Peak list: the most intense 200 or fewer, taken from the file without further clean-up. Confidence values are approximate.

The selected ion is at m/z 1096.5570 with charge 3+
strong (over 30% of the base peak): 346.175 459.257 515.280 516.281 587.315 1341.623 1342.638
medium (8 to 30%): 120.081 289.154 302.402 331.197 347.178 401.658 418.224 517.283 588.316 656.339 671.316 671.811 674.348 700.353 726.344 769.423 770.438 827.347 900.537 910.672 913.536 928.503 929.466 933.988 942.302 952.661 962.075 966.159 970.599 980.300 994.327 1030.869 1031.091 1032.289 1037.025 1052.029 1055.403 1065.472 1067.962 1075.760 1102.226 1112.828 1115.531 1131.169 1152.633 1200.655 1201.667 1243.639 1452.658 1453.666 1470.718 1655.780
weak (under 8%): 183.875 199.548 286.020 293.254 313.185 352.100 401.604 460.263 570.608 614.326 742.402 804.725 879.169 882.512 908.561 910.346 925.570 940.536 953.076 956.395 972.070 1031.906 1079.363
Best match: [+27.9949]-LFGLGASLLTQASTLMSVQPEADTQGQPSPSK (fairly confident, 90%)
Chemical formula: C142H231N37O50S
Calculated monoisotopic mass: 3286.6391 Da
Mass error: +3.1 ppm
Explained intensity: 62%
Peak annotations: 1341.623: y13; 346.175: b3; 516.281: b5; 459.257: b4; 1342.638: y13+i; 515.280: y5; 587.315: b6; 769.423: b8-18; 289.154: b2; 656.339: b7-18; 671.316: y13^2; 331.197: y3; 1452.658: y14-17; 1200.655: b12; 929.466: y9; 700.353: y7; 1115.531: y11; 347.178: b3+i; 120.081: imm(F); 671.811: y13^2+i; 674.348: b7; 1655.780: y16; 770.438: b8-18+i; 726.344: y14-18^2; 517.283: b5+i; 1201.667: b12+i; 1453.666: y14-17+i; 588.316: b6+i; 418.224: y4; 460.263: b4+i; 882.512: b9-18; 313.185: y3-18

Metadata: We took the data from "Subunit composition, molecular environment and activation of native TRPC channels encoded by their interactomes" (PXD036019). Species in the dataset: Mus musculus and Rattus norvegicus. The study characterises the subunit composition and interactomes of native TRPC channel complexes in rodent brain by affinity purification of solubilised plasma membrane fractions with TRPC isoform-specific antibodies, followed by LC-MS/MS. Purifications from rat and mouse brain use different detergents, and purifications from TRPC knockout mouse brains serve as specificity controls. Conditions of this sample: material: brain plasma membrane-enriched fraction; genotype: TRPC1 knockout; treatment: affinity purification with anti-TRPC1 antibodies (1A+1B); extract: solubilised in ComplexioLyte CL-91. Protein digestion was performed with trypsin.